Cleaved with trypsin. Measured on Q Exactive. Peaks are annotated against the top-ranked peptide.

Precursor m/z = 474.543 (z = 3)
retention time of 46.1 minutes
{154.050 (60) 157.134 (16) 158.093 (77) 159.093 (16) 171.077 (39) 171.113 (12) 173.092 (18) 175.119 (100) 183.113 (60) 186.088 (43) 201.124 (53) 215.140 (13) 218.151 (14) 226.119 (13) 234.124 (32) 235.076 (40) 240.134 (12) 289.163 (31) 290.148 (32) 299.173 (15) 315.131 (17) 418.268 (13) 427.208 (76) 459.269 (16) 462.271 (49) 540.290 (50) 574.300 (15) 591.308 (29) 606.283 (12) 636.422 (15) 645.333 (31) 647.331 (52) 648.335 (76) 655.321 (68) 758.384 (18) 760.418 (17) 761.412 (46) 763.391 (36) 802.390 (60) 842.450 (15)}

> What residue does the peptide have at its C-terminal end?
Arginine, written R.

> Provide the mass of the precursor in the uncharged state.
Applying (m/z − 1.00728) × 3 yields 1420.607 Da.

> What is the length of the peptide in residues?
The peptide has 12 residues.

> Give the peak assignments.
- 158.093: y1-17
- 171.077: b2-64
- 175.119: y1
- 235.076: b2
- 290.148: y2
- 315.131: internal-AEN
- 427.208: y3
- 540.290: y4
- 655.321: y5
- 802.390: y6

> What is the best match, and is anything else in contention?
1. SM[Oxidation]AENAFDIHDR: high, 99%

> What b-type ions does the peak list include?
b2.